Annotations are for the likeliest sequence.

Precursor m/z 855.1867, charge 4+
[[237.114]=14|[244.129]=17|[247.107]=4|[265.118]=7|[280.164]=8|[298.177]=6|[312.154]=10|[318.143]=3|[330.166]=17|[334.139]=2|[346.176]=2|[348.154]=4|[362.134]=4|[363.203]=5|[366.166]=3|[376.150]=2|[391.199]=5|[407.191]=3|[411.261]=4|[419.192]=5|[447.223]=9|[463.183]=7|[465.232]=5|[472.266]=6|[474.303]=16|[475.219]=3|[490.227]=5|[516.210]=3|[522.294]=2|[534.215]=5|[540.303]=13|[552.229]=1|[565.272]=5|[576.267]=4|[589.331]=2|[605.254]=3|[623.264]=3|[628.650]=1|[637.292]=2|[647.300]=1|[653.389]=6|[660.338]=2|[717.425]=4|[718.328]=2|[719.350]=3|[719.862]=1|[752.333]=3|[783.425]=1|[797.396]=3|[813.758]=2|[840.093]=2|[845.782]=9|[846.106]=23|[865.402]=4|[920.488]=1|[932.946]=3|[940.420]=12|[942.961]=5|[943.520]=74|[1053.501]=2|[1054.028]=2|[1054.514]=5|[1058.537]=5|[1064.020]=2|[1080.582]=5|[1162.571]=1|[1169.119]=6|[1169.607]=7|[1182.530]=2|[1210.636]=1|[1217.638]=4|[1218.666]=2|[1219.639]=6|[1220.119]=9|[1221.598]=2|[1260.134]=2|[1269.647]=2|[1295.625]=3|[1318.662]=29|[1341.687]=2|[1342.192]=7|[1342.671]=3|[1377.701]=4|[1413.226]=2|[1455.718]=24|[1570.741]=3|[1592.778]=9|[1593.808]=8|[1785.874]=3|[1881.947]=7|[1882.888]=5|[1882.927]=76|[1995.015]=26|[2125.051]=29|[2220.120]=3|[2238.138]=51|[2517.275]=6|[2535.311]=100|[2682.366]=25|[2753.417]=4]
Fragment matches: y4+ 474.303, y5+ 589.331, y6+ 717.425, y8+ 943.520, y8++ 472.266, y9+ 1058.537, y10+ 1221.598, y11+ 1318.662, y12+ 1455.718, y13+ 1570.741, y15+ 1785.874, y16+ 1882.927, y18+ 2125.051, y19+ 2238.138, y20++ 1169.119, y21++ 1219.639, y22+ 2535.311, y22+++ 845.782, y23+ 2682.366, y23++ 1341.687, y24+ 2753.417, b3+ 330.166, y12-H2O++ 719.350, y12-NH3++ 719.862, y18-H2O++ 1054.028, y18-NH3++ 1054.514, y19-H2O+ 2220.120, y21-H2O++ 1210.636, y22-H2O+ 2517.275, b3-H2O+ 312.154, b4-H2O+ 475.219, b5-H2O+ 576.267, b6-H2O+ 647.300, b8-H2O+ 865.402, b11-H2O+ 1162.571, int. KD 244.129, int. TY-H2O 247.107, int. TY 265.118, int. PTV-H2O 280.164, int. PTV 298.177, int. FPT 346.176, int. TYT-H2O 348.154, int. TYT 366.166, int. PYD 376.150, int. TAAF 391.199, int. YTAA 407.191, int. PTVL 411.261, int. PTVLE 540.303, int. PSKDH 565.272, int. PTVLEI 653.389, y23++ isotope 1342.192
ID: IDTYTAAFPTVLEIPSKDHPYDPEKDSVLR (very strong)
PTMs: none | Chemical formula: C155H237N37O50 | Intensity explained: 72% | Backbone bonds with an ion: 19 of 29 | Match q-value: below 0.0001 | Precursor neutral mass: 3416.718 Da

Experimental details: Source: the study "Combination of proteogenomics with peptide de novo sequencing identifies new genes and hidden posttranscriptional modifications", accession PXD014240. The sample under study is from Sordaria macrospora. Sample conditions: strain: R19027 (wild type); genotype: wild type; genome: PRJNA391581; material: mycelium; time: 7 days; medium: BMM liquid medium; method: trypsin digestion, pH 8. Enzyme: trypsin.